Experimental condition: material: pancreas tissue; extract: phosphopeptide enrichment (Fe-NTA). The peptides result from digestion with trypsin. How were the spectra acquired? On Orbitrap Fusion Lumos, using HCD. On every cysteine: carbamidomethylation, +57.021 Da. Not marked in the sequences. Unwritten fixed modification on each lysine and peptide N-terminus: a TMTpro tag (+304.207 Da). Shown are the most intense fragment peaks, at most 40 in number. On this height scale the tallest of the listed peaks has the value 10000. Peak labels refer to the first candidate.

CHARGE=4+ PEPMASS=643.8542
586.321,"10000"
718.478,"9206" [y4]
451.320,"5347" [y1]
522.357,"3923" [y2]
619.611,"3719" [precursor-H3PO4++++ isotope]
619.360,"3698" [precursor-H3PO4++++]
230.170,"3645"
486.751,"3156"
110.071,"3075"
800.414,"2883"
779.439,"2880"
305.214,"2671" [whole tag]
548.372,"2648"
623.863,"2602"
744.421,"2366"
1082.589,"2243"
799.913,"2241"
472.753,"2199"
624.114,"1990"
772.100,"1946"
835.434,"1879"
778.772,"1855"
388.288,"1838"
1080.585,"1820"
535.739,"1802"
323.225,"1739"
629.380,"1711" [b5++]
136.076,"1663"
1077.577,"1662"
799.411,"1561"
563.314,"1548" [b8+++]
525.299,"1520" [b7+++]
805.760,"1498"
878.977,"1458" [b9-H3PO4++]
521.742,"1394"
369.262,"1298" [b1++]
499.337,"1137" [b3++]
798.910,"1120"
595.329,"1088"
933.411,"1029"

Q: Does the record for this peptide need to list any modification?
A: Yes. The peptide carries the following: phosphorylation on S9.

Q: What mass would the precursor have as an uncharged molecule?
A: Neutral mass: 2571.388 Da; formula: (m/z − 1.00728) × 4.

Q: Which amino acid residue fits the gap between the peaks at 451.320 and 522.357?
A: For a gap of 71.037, the match is alanine (A), with residue mass 71.037.

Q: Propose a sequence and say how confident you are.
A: KFLMECRNS(+79.97)PVAK (99%)